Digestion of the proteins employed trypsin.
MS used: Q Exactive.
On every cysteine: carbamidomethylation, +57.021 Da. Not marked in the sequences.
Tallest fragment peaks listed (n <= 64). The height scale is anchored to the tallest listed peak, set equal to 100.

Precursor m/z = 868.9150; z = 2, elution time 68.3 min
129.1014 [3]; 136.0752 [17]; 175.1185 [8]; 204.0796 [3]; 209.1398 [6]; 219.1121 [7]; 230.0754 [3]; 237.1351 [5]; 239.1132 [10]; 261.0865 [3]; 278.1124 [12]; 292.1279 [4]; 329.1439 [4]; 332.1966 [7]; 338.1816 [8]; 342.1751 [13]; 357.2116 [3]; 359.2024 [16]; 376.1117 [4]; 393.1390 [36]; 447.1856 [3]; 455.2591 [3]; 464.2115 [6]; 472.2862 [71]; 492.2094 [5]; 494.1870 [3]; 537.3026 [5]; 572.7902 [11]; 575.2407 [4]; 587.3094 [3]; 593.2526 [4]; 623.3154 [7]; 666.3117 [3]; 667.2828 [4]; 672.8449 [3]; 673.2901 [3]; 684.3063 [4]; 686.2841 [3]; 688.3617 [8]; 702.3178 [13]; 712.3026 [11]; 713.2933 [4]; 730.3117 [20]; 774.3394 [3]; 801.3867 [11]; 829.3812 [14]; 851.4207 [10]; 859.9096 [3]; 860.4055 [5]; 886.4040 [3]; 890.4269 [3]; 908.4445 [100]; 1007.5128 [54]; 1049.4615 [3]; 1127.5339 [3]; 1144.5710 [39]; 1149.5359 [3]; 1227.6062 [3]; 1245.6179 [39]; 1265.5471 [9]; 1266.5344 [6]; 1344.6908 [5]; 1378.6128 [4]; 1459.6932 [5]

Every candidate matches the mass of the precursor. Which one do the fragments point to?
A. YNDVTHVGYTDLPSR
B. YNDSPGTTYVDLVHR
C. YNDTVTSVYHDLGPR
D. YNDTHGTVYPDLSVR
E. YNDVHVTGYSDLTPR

A (YNDVTHVGYTDLPSR).

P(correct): 99%
Matched peaks: 175.1185 (y1); 359.2024 (y3); 472.2862 (y4); 587.3094 (y5); 688.3617 (y6); 851.4207 (y7); 908.4445 (y8); 1007.5128 (y9); 1144.5710 (y10); 572.7902 (y10++); 1245.6179 (y11); 623.3154 (y11++); 1344.6908 (y12); 672.8449 (y12++); 1459.6932 (y13); 278.1124 (b2); 393.1390 (b3); 492.2094 (b4); 593.2526 (b5); 730.3117 (b6); 829.3812 (b7); 886.4040 (b8); 1049.4615 (b9); 1265.5471 (b11); 1378.6128 (b12); 342.1751 (y3-NH3); 455.2591 (y4-NH3); 890.4269 (y8-H2O); 1127.5339 (y10-NH3); 1227.6062 (y11-H2O); 261.0865 (b2-NH3); 376.1117 (b3-NH3); 575.2407 (b5-H2O); 712.3026 (b6-H2O); 713.2933 (b6-NH3); 464.2115 (a4); 702.3178 (a6); 801.3867 (a7); 859.9096 (precursor-H2O++); 860.4055 (precursor-NH3++); 209.1398 (internal HV-CO); 230.0754 (internal ND); 237.1351 (internal HV); 239.1132 (internal TH); 329.1439 (internal NDV); 338.1816 (internal VTH); 136.0752 (imm Y)